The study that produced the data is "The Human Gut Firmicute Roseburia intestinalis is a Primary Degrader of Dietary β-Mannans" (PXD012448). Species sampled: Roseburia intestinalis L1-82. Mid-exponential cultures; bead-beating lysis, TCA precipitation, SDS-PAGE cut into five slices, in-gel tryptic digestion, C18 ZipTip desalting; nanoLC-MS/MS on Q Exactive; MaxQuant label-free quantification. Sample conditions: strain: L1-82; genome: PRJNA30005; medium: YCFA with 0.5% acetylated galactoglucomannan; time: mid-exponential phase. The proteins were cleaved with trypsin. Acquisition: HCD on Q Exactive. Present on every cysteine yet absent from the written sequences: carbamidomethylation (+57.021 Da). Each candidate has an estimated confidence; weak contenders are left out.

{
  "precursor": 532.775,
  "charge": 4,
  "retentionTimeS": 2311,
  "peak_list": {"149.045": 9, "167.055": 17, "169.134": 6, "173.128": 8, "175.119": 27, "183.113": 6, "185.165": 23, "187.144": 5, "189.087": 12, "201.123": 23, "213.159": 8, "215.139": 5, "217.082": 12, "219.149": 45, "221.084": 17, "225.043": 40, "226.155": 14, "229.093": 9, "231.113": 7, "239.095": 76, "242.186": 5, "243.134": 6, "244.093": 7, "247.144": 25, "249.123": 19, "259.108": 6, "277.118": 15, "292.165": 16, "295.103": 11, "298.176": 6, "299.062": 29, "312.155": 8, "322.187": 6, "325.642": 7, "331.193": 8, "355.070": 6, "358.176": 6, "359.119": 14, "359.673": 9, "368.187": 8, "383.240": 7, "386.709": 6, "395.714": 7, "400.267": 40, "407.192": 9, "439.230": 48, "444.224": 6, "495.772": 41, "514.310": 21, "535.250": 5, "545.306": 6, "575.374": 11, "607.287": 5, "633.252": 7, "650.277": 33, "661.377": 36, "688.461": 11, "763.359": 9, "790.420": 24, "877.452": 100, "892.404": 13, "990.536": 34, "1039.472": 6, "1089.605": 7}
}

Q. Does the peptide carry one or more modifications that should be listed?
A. No, nothing to report.

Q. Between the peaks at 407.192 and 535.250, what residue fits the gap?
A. Delta = 128.058; match: glutamine (Q) (residue mass 128.059).

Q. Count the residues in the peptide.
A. 17 residues long.

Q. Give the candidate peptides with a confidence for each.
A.
* YKDQDIEFVISEFNPKR [very strong, 99%]

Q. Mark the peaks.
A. 175.119 = y1 | 400.267 = y3 | 514.310 = y4 | 661.377 = y5 | 331.193 = y5^2 | 790.420 = y6 | 395.714 = y6^2 | 877.452 = y7 | 439.230 = y7^2 | 990.536 = y8 | 495.772 = y8^2 | 1089.605 = y9 | 545.306 = y9^2 | 292.165 = b2 | 407.192 = b3 | 535.250 = b4 | 650.277 = b5 | 325.642 = b5^2 | 763.359 = b6 | 892.404 = b7 | 1039.472 = b8 | 383.240 = y3-NH3 | 386.709 = y6-H2O^2 | 633.252 = b5-NH3 | 173.128 = internal-IS-CO | 183.113 = internal-IS-H2O | 185.165 = internal-VI-CO | 189.087 = internal-SE-CO | 201.123 = internal-IS | 213.159 = internal-VI | 215.139 = internal-IE-CO | 217.082 = internal-SE | 219.149 = internal-FV-CO | 226.155 = internal-PK | 243.134 = internal-IE | 244.093 = internal-DQ | 247.144 = internal-FV | 249.123 = internal-EF-CO | 259.108 = internal-EF-H2O | 277.118 = internal-EF | 359.119 = internal-DQD

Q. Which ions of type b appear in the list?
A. b2, b3, b4, b5, b6, b7 and b8.

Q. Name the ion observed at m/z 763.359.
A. The identity of the m/z 763.359 peak is b6: the first 6 residues (YKDQDI), charge 1+.

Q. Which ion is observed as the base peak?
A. m/z 877.452 is y7: the last 7 residues (SEFNPKR), charge 1+.

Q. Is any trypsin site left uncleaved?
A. Cleavage was missed after K2 and K16, for a total of 2.